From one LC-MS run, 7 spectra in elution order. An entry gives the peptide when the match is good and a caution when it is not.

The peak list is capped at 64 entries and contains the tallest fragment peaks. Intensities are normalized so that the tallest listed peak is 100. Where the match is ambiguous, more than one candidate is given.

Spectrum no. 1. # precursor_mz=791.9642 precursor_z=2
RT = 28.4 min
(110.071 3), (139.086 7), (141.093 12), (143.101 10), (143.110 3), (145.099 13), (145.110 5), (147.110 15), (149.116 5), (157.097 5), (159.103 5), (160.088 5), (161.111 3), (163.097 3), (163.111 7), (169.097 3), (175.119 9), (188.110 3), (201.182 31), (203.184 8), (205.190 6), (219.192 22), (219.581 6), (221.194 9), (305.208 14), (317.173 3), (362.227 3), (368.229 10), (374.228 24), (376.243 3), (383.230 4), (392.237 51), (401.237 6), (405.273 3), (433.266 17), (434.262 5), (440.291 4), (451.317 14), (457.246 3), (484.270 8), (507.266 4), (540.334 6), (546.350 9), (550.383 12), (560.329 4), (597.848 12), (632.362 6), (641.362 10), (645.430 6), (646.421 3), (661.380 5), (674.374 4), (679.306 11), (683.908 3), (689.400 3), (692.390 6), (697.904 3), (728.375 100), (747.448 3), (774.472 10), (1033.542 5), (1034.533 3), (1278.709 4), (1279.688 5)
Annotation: 405.273 [a1]; 433.266 [b1]; 451.317 [y1]; 546.350 [b2]; 550.383 [y2]; 645.430 [b3]; 774.472 [b4]; 1033.542 [b7]
Ranking:
  [iTRAQ8plex]-QLVESGN[Deamidated]VK[iTRAQ8plex] [65%]
  anything else [35%]

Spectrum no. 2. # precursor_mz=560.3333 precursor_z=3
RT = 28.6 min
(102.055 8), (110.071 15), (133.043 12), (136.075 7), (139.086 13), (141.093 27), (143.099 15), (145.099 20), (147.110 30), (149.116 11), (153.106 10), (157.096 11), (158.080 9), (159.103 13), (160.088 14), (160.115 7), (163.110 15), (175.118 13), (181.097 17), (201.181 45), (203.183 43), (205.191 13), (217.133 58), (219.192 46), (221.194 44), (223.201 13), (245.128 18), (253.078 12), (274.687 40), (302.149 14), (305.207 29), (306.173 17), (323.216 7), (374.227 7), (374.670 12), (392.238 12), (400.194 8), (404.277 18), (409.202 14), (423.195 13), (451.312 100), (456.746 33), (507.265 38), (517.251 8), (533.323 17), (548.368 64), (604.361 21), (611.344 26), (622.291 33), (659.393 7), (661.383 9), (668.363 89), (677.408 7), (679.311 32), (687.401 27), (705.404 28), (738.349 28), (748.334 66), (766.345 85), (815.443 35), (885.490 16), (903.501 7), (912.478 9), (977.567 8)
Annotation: 102.055 [imm(E)]; 274.687 [y2²⁺]; 404.277 [b1]; 451.312 [y1]; 533.323 [b2]; 548.368 [y2]; 604.361 [b3]; 659.393 [y3-H2O]; 677.408 [y3]; 687.401 [b4-H2O]; 705.404 [b4]; 885.490 [b6-H2O]; 903.501 [b6]
Ranking:
  [iTRAQ8plex]-VEATPTVEPK[iTRAQ8plex] [99%]
Modifications: an iTRAQ 8-plex tag on the N-terminus and an iTRAQ 8-plex tag on K10
Calculated mass: 1677.9763 Da
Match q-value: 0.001

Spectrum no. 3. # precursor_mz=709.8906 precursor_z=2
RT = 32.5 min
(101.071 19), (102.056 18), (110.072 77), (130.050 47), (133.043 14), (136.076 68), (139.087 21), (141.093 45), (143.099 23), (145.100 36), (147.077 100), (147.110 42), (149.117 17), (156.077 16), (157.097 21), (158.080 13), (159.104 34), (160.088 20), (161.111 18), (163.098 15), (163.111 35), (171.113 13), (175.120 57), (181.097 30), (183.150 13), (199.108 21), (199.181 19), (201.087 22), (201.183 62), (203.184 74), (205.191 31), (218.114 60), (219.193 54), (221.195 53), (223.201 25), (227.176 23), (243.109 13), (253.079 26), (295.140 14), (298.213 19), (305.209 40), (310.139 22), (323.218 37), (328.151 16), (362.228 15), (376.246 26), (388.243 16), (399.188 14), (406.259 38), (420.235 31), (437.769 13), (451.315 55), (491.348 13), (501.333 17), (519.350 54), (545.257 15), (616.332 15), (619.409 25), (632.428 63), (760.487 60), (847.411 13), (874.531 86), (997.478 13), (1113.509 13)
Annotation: 101.071 [imm(Q)]; 102.056 [imm(E)]; 130.050 [y1-NH3]; 147.077 [y1]; 201.087 [y2-NH3]; 218.114 [y2]; 310.139 [PTE-H2O internal]; 328.151 [PTE internal]; 399.188 [PTEA internal]; 406.259 [b1]; 491.348 [a2]; 501.333 [b2-H2O]; 519.350 [b2]; 545.257 [y5]; 632.428 [b3]; 760.487 [b4]; 874.531 [b5]
Ranking:
  [iTRAQ8plex]-TIIQNPTEAQ [99%]
Modifications: an iTRAQ 8-plex tag on the N-terminus
Calculated mass: 1417.7720 Da
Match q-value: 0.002

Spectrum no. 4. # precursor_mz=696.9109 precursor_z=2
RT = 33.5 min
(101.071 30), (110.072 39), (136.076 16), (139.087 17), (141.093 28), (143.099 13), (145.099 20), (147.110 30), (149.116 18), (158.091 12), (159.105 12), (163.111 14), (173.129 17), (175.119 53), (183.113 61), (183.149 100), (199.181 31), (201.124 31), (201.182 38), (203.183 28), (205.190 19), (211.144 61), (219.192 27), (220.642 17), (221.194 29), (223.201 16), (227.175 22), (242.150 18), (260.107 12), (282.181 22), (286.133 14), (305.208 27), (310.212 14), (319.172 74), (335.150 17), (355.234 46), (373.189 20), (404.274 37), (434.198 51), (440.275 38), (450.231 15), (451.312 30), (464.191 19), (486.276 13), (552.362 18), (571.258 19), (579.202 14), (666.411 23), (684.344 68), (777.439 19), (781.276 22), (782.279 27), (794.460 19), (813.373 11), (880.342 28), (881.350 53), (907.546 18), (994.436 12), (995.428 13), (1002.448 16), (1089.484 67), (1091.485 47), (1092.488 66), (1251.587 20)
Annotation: 101.071 [imm(Q)]; 199.181 [a2]; 227.175 [b2]; 355.234 [b3]; 451.312 [y1]; 486.276 [b4]; 552.362 [y2]; 666.411 [y3]; 777.439 [y4-NH3]; 794.460 [y4]; 907.546 [y5]
Ranking:
  IIQMLQNTK[iTRAQ8plex] [90%]
Modifications: an iTRAQ 8-plex tag on K9
Calculated mass: 1391.8113 Da
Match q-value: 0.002

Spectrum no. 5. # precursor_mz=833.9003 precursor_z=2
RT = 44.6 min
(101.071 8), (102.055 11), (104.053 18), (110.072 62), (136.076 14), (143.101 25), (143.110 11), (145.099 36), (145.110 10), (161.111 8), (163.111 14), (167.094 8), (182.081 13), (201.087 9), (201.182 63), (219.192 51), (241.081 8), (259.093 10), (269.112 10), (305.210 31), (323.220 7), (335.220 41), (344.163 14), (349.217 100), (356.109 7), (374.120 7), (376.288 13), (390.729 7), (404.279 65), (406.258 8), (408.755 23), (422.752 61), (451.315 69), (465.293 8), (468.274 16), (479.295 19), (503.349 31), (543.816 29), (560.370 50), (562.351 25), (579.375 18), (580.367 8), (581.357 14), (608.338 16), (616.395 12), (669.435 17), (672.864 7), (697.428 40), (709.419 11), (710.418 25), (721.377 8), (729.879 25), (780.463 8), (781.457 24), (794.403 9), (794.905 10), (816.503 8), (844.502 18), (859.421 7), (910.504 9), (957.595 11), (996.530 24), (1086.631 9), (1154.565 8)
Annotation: 101.071 [imm(Q)]; 102.055 [imm(E)]; 104.053 [imm(M)]; 136.076 [imm(Y)]; 182.081 [y1]; 269.112 [y2]; 305.210 [tag ion]; 468.274 [b1]; 581.357 [b2]; 709.419 [b3]; 780.463 [b4]; 996.530 [b6]
Ranking:
  [iTRAQ8plex]-YIQATDMAEASY [80%]
  anything else [20%]

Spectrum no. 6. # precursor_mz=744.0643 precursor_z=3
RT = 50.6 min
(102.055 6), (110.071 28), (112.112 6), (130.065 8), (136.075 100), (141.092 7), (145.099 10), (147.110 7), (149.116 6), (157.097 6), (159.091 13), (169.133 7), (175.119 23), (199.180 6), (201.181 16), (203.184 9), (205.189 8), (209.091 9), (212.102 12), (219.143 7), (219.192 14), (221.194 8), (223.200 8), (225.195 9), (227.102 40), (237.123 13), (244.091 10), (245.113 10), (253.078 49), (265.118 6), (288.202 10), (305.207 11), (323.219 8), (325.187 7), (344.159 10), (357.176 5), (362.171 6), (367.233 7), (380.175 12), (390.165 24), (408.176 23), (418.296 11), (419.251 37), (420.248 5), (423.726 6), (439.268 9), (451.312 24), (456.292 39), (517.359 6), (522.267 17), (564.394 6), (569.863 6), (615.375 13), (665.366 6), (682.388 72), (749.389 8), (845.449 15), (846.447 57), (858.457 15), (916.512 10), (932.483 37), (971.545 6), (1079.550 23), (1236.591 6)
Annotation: 136.075 [imm(Y)]; 325.187 [PVQ internal]; 357.176 [QDL internal]; 419.251 [b1]; 423.726 [y7²⁺]; 522.267 [y4]; 615.375 [b3]; 749.389 [y6]; 846.447 [y7]; 858.457 [b5]; 971.545 [b6]
Ranking:
  [iTRAQ8plex]-NPVQDLQDAVPNLPSRY [80%]
  anything else [20%]

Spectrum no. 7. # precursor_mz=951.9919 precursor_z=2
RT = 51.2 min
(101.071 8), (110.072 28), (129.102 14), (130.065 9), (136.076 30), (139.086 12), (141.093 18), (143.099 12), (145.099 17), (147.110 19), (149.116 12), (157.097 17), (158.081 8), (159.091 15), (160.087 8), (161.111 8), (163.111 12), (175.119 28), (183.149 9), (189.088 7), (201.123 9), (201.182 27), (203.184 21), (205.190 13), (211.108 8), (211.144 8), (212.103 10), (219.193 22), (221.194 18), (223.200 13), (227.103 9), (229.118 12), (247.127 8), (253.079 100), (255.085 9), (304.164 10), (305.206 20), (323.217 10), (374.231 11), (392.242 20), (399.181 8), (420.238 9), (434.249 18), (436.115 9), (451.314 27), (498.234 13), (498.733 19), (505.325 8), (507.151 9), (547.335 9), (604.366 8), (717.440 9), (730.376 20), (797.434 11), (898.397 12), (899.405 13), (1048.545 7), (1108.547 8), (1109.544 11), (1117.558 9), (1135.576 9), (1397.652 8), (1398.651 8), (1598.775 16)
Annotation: 136.076 [imm(Y)]; 175.119 [y1]; 304.164 [y2]; 392.242 [b1]; 505.325 [b2]; 730.376 [y6]; 797.434 [b4]; 1397.652 [y11]; 1398.651 [y11 iso1]
Ranking:
  [iTRAQ8plex]-SIYEVFEPSELER selected as M+1 [80%]
  anything else [20%]

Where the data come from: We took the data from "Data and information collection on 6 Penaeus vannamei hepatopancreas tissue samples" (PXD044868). The analysed material came from Penaeus vannamei. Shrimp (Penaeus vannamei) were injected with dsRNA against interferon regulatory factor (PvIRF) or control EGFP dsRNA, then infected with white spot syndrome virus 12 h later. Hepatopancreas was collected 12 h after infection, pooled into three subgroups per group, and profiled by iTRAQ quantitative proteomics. Sample conditions: material: hepatopancreas; treatment: white spot syndrome virus infection; time: 12 h post infection. Digestion enzyme: trypsin. Instrument: Q Exactive HF.